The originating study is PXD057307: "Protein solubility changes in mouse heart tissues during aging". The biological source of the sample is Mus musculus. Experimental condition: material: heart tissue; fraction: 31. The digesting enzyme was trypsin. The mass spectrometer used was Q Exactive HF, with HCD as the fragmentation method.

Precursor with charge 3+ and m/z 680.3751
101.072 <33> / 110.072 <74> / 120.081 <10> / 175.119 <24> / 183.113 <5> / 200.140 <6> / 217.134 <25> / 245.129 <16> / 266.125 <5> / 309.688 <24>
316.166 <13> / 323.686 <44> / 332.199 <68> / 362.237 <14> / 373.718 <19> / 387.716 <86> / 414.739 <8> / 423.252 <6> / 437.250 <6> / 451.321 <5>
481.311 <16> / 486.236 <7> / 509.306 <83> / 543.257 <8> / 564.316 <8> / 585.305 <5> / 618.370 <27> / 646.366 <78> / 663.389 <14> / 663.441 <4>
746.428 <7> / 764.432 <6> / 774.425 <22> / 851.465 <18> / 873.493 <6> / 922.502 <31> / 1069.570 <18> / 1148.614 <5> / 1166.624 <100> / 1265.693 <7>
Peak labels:
- y_1, 175.119
- y_4, 564.316
- y_5, 663.389
- y_5^2, 332.199
- y_6, 764.432
- y_7, 851.465
- y_8, 922.502
- y_9, 1069.570
- y_10, 1166.624
- y_11, 1265.693
- b_1, 362.237
- b_2, 509.306
- b_3, 646.366
- b_3^2, 323.686
- b_4, 774.425
- b_4^2, 387.716
- b_5, 873.493
- b_5^2, 437.250
- y_6-H2O, 746.428
- y_6-H2O^2, 373.718
- y_10-H2O, 1148.614
- a_2, 481.311
- a_3, 618.370
- int(PF-CO), 217.134
- int(PF), 245.129
- int(HQ), 266.125
- int(PFA), 316.166
- imm(Q), 101.072
- imm(H), 110.072
- imm(F), 120.081
Sequences that fit:
1) [+304.2071]-GFHQVPFASTVFIER (0.99)
Chemical formula: C90[13C]7H144N22[15N]2O24 | Precursor mass error: +3.6 ppm | Bond coverage: 12 of 14 | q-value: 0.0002 | From protein: Glutamine--tRNA ligase (Qars1, Q8BML9) | Measured neutral mass: 2038.103 Da | Order not shown by the fragments: F12-E14